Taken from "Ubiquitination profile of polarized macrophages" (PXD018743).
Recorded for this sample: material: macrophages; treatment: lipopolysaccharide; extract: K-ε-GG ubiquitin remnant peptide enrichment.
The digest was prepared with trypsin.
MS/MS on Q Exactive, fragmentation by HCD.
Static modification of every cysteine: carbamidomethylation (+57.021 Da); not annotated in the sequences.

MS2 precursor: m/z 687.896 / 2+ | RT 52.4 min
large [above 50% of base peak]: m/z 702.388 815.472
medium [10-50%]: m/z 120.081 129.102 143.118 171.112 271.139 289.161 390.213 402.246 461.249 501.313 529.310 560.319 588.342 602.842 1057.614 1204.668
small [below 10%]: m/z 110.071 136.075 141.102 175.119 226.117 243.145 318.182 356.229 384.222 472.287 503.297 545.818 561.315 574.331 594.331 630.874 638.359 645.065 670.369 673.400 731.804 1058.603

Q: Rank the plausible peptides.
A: VAFK[+114.0429]INSVINR
Confidence: near certain, 99%
Could also be: none close

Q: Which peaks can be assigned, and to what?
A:
120.081	Imm-F
143.118	a2
171.112	b2
175.119	y1
289.161	y2
318.182	b3
356.229	int(K[+114.0429]I)
390.213	int(FK[+114.0429])
402.246	y3
461.249	int(AFK[+114.0429])
501.313	y4
503.297	int(FK[+114.0429]I)
529.310	y8++
560.319	b4
574.331	int(AFK[+114.0429]I)
588.342	y5
594.331	y9-NH3++
602.842	y9++
638.359	y10++
673.400	b5
702.388	y6
815.472	y7
1057.614	y8
1204.668	y9